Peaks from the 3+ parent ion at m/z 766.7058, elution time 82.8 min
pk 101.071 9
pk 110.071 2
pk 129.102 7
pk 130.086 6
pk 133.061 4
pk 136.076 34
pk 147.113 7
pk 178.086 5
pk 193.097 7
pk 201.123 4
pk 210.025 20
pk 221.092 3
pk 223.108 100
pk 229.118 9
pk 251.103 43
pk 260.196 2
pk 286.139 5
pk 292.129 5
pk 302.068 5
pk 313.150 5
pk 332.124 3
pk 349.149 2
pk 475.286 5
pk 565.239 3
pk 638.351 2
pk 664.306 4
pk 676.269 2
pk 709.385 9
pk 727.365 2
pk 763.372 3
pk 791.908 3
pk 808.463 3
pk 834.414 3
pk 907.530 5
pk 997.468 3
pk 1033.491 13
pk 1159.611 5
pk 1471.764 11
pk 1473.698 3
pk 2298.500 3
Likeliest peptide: SYVEGYQPSQHDVVAYNTLK - confident, 99%
Mods: none
Chemical formula: C103H152N26O34
Calculated monoisotopic mass: 2297.0964 Da
Precursor error: -0.4 ppm
Explained intensity: 82%
Backbone bonds with an ion: 10 of 19
Precursor neutral mass: 2297.096 Da
Order taken from the database: S1-Y2, V3-Q7, P8-Q10, H11-D12, N17-T18
Matched peaks: [(101.071, "Imm-Q"), (110.071, "Imm-H"), (129.102, "y1-H2O"), (130.086, "y1-NH3"), (136.076, "Imm-Y"), (147.113, "y1"), (193.097, "int(GY-CO)"), (201.123, "int(VE-CO)"), (221.092, "int(GY)"), (223.108, "a2"), (229.118, "int(VE)"), (251.103, "b2"), (260.196, "y2"), (286.139, "int(VEG)"), (292.129, "int(YQ)"), (313.150, "int(QPS)"), (349.149, "int(GYQ)"), (475.286, "y4"), (565.239, "int(PSQHD)"), (638.351, "y5"), (664.306, "int(PSQHDV)"), (709.385, "y6"), (727.365, "y13-H2O²⁺"), (791.908, "y14-NH3²⁺"), (808.463, "y7"), (907.530, "y8"), (1159.611, "y10"), (1471.764, "y13")]

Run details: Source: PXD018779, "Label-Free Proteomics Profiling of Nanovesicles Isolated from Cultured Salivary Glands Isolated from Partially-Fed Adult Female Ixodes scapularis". Sample: Ixodes scapularis. Experimental condition: material: salivary gland extracellular vesicles; time: partially fed adult female, 24 hours ex vivo culture; medium: L15C300 vesicle-free medium; extract: sucrose gradient vesicle fraction. Protease: trypsin. MS instrument: Q Exactive HF.